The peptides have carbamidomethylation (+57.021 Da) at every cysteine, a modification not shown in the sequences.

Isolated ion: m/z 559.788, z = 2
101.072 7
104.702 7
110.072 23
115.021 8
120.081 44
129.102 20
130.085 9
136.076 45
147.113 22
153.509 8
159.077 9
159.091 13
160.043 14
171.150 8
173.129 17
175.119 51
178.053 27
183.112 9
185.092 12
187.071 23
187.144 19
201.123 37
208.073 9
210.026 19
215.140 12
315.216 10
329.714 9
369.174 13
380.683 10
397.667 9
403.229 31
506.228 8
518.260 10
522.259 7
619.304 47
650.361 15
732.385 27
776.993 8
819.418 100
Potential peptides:
* ADISLTDLDR [99%]
Mods: none
Elemental formula: C46H79N13O19
Share of listed intensity explained: 52%
Bonds covered: 7 of 9
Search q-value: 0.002
Order not shown by the fragments: A1-D2, L8-D9
Assignments: 175.119: y1 +R | 403.229: y3 +LD | 518.260: y4 +D | 619.304: y5 +T | 732.385: y6 +L | 819.418: y7 +S | 187.071: b2 +AD | 369.174: b4-H2O | 159.077: a2 | 173.129: int(IS-CO) | 183.112: int(IS-H2O) | 187.144: int(LT-CO) | 201.123: int(IS) | 215.140: int(LT)

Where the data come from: The proteins underwent trypsin digestion. The instrument was Orbitrap Fusion. Charge deconvolution was applied to those fragments whose charge was readable.